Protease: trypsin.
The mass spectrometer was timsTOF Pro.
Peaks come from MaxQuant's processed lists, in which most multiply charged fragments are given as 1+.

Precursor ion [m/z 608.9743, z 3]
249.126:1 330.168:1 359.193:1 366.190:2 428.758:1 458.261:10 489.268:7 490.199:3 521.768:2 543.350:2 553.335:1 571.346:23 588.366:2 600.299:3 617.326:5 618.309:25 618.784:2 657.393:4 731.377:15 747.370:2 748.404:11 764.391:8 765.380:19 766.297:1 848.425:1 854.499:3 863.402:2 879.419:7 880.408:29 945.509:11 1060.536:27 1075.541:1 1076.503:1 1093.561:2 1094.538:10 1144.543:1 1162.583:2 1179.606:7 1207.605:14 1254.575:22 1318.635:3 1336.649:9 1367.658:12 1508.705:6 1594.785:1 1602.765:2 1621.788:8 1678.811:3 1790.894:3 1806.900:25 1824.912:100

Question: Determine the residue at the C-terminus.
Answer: Lysine (K).

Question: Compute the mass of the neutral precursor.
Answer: 1823.901 Da, which is the difference m/z − 1.00728 multiplied by 3.

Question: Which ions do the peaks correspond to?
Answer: {"p": 1824.912, "y8": 880.408, "b8": 1060.536, "y6": 618.309, "b5": 571.346, "y10": 1254.575, "y7": 765.380, "b6": 731.377, "b9": 1207.605, "y11": 1367.658, "b7": 945.509, "y9": 1094.538, "b4": 458.261, "b10": 1336.649, "b13": 1621.788, "y5": 489.268, "a9": 1179.606, "b12": 1508.705, "C[Carbamidomethyl]K[hydroxyisobutyryl]D internal": 490.199, "y6-H2O": 600.299, "b10-H2O": 1318.635, "b14": 1678.811, "a5": 543.350, "b8-H2O²⁺": 521.768, "y7-H2O": 747.370, "y10-H2O²⁺": 618.784, "b6²⁺": 366.190, "b5-H2O": 553.335, "K[hydroxyisobutyryl]D internal": 330.168, "b3": 359.193}

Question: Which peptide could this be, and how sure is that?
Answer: KTEVLC[Carbamidomethyl]K[hydroxyisobutyryl]DFEDGIGK, very likely

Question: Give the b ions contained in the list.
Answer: b3, b4, b5, b6, b7, b8, b9, b10, b12, b13 and b14.

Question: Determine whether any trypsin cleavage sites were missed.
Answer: 1; cleavage was missed after K1.

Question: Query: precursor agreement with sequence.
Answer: The error is +1.9 ppm, given a calculated m/z of 608.9731.